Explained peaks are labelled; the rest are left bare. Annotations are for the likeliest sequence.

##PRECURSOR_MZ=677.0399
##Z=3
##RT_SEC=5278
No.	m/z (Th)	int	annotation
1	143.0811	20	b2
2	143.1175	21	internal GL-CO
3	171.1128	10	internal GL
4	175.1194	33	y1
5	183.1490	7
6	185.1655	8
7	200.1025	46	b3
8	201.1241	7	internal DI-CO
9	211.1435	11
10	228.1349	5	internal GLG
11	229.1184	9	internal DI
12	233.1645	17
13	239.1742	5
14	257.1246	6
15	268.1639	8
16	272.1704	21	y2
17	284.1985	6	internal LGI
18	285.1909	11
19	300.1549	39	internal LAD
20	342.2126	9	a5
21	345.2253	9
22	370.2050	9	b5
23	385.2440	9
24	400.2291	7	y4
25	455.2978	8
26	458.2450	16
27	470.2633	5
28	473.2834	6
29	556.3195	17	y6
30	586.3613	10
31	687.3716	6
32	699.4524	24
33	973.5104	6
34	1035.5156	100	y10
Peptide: AAGLGILADIVPNHMGVGAPR, good
Elemental formula: C89H149N27O25S
Matched intensity: 68%
Bonds covered: 8 of 20
Residues whose order the peaks leave open: L4-G5, I6-V11, P12-M15, G16-V17, G18-A19

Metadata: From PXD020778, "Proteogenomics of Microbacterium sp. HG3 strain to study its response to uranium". The sample was taken from Microbacterium sp. Conditions of this sample: strain: HG3. Proteolysis was carried out with trypsin. For these measurements the instrument was Q Exactive HF.